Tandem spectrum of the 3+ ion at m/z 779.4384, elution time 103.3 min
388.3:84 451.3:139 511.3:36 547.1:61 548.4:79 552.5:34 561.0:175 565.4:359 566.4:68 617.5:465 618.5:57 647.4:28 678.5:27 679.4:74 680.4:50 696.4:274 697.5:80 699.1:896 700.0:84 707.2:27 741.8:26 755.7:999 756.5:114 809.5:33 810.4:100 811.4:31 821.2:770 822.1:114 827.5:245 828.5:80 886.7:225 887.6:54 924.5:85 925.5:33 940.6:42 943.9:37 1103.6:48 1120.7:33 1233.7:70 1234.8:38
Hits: {"[TMTpro]-SAAIYNPVIYIMMNK[TMTpro]": "confident"}
Elemental formula: C95[13C]14H176N20[15N]4O27S2
Calculated monoisotopic mass: 2335.2929 Da
Explained intensity: 89%
Protein: Rhodopsin (RHO, P08100)
Order taken from the database: S1-I4
Fragment annotation: y1 451.3, b7²⁺ 511.3, y2-NH3 548.4, b8²⁺ 561.0, y2 565.4, y2 isotope 566.4, b9²⁺ 617.5, b4 647.4, y3-H2O 678.5, y3-NH3 679.4, y3 696.4, y3 isotope 697.5, b10²⁺ 699.1, y9²⁺ 707.2, b11²⁺ 755.7, y4-H2O 809.5, b5 810.4, b5 isotope 811.4, b12²⁺ 821.2, y4 827.5, y4 isotope 828.5, b13²⁺ 886.7, b6 924.5, b6 isotope 925.5, y5 940.6, y6 1103.6, b8 1120.7, b9 1233.7, b9 isotope 1234.8

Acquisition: organism=Homo sapiens. Experimental condition: material: retina (macular punch inferior to fovea); mixed in multiplex: post-mortem interval 12 h and 18 h, 7 donors; fraction: high pH fraction 40% acetonitrile. The proteins underwent trypsin digestion. MS/MS on Orbitrap Eclipse, fragmentation by CID. The fragment scans are low resolution (about ±0.5 m/z).